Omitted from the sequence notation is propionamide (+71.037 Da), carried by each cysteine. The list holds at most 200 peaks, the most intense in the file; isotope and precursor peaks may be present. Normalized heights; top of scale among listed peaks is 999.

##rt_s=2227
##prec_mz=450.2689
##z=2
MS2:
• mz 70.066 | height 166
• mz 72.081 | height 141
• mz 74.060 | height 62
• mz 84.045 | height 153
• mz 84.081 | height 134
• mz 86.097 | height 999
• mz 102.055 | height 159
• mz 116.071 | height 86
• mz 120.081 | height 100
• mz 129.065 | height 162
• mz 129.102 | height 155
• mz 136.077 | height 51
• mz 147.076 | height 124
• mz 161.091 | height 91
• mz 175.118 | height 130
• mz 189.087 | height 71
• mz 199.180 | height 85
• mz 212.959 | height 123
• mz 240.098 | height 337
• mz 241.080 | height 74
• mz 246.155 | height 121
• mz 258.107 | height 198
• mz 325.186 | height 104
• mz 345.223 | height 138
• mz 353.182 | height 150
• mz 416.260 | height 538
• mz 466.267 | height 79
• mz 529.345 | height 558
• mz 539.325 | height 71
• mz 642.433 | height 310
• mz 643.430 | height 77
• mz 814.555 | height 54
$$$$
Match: EQILAVAR (prob. 99%)
Modifications: none; Calculated mass: 898.5236 Da; Intensity explained: 70%; Bond coverage: 6 of 7; From protein: Adaptor related protein complex 5 subunit sigma 1 (AP5S1, Q58D73); Location: 51-58; Residues the ladder does not order: E1-Q2
Fragment assignments:
72.081: imm(V)
84.045: imm(E-H2O)
86.097: imm(L/I)
102.055: a1
175.118: y1
240.098: b2-H2O
241.080: b2-NH3
246.155: y2
258.107: b2
345.223: y3
353.182: b3-H2O
416.260: y4
466.267: b4-H2O
529.345: y5
642.433: y6

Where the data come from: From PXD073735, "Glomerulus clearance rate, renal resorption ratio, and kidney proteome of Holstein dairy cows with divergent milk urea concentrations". Source organism: Bos taurus. Enzyme: trypsin. The measurements were made on Q Exactive HF.